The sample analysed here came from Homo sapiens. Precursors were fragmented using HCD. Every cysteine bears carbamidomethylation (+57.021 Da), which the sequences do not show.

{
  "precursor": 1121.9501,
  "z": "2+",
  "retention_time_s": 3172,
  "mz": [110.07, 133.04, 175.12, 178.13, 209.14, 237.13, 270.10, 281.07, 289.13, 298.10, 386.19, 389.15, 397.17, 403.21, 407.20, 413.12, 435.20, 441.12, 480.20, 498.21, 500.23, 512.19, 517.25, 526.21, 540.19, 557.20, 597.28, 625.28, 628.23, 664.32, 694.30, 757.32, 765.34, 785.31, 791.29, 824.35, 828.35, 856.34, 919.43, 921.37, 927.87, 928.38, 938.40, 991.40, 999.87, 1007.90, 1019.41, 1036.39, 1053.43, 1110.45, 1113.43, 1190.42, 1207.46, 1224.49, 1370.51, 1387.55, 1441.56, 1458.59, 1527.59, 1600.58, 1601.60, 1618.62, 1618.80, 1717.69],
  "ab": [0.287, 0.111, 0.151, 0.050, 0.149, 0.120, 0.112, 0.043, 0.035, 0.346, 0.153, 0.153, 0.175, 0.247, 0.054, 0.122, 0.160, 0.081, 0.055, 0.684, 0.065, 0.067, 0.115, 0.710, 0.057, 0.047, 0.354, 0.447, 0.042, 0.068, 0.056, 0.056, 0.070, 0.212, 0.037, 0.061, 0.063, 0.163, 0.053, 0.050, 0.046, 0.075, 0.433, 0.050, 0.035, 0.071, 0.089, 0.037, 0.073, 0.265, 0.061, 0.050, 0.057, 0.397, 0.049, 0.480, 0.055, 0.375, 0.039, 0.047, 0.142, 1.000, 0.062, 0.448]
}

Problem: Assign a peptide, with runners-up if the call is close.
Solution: {"LDCHVCAYNGDNCFNPMR": "secure"}

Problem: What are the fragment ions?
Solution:
175.12 y1
403.21 y3
517.25 y4
664.32 y5
824.35 y6
938.40 y7
1053.43 y8
1110.45 y9
1224.49 y10
1387.55 y11
1458.59 y12
1618.62 y13
1717.69 y14
1007.90 y16^2
389.15 b3
526.21 b4
625.28 b5
785.31 b6
856.34 b7
1019.41 b8
289.13 y2-NH3
386.19 y3-NH3
500.23 y4-NH3
921.37 y7-NH3
1036.39 y8-NH3
1207.46 y10-NH3
1441.56 y12-NH3
1601.60 y13-NH3
498.21 a4
597.28 a5
757.32 a6
828.35 a7
1113.43 parent-NH3^2
209.14 internal HV-CO
237.13 internal HV
270.10 internal CH-CO
298.10 internal CH
397.17 internal CHV
413.12 internal DCH
512.19 internal DCHV
557.20 internal CHVC
110.07 immonium H
133.04 immonium C(cam)

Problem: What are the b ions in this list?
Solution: b3, b4, b5, b6, b7 and b8.

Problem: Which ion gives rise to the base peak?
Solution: What appears at m/z 1618.62 is y13, namely the last 13 residues (CAYNGDNCFNPMR), charge 1+.

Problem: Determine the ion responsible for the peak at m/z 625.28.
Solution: The peak at m/z 625.28 is b5: the first 5 residues (LDCHV), charge 1+.

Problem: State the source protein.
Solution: Ly-6/neurotoxin-like protein 1 (LYNX1, P0DP58), residues 21 to 38.